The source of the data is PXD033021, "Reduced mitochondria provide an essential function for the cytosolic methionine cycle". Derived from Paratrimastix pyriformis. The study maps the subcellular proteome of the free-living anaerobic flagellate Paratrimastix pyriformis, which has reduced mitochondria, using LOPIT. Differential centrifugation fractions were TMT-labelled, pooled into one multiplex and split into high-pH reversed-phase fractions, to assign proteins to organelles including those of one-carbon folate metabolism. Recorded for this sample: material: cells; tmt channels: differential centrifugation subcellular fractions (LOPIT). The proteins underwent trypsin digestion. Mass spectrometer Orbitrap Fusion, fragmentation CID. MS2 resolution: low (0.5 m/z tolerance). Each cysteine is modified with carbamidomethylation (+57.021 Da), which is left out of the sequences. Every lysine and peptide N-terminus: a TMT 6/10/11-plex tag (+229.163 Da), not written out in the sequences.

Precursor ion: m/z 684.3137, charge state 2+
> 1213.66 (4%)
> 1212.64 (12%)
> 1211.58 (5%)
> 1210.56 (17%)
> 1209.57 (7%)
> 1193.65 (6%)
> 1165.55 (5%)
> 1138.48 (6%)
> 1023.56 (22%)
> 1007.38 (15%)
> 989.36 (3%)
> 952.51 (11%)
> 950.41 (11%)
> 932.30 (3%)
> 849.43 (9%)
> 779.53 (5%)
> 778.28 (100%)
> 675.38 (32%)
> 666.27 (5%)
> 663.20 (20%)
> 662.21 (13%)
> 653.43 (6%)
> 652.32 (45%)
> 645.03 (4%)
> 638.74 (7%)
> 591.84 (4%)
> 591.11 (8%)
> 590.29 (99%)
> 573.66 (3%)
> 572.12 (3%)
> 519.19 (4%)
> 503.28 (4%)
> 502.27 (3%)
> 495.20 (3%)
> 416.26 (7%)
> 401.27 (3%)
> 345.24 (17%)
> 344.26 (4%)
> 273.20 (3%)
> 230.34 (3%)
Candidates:
- DASCDATGWR | 99%
Error: -0.7 ppm; Protein's organism: Paratrimastix pyriformis; Precursor neutral mass: 1366.613 Da
What each peak is:
> 1213.66 (4%) ?
> 1212.64 (12%) ?
> 1211.58 (5%) ?
> 1210.56 (17%) ?
> 1209.57 (7%) ?
> 1193.65 (6%) b9
> 1165.55 (5%) a9
> 1138.48 (6%) ?
> 1023.56 (22%) y9
> 1007.38 (15%) b8
> 989.36 (3%) b8-H2O
> 952.51 (11%) y8
> 950.41 (11%) b7
> 932.30 (3%) b7-H2O
> 849.43 (9%) b6
> 779.53 (5%) ?
> 778.28 (100%) b5
> 675.38 (32%) precursor-H2O++
> 666.27 (5%) ?
> 663.20 (20%) b4
> 662.21 (13%) ?
> 653.43 (6%) ?
> 652.32 (45%) ?
> 645.03 (4%) ?
> 638.74 (7%) ?
> 591.84 (4%) ?
> 591.11 (8%) y5 iso1
> 590.29 (99%) y5
> 573.66 (3%) ?
> 572.12 (3%) ?
> 519.19 (4%) y4
> 503.28 (4%) b3
> 502.27 (3%) y4-NH3
> 495.20 (3%) ?
> 416.26 (7%) b2
> 401.27 (3%) y3-NH3
> 345.24 (17%) b1
> 344.26 (4%) ?
> 273.20 (3%) ?
> 230.34 (3%) ?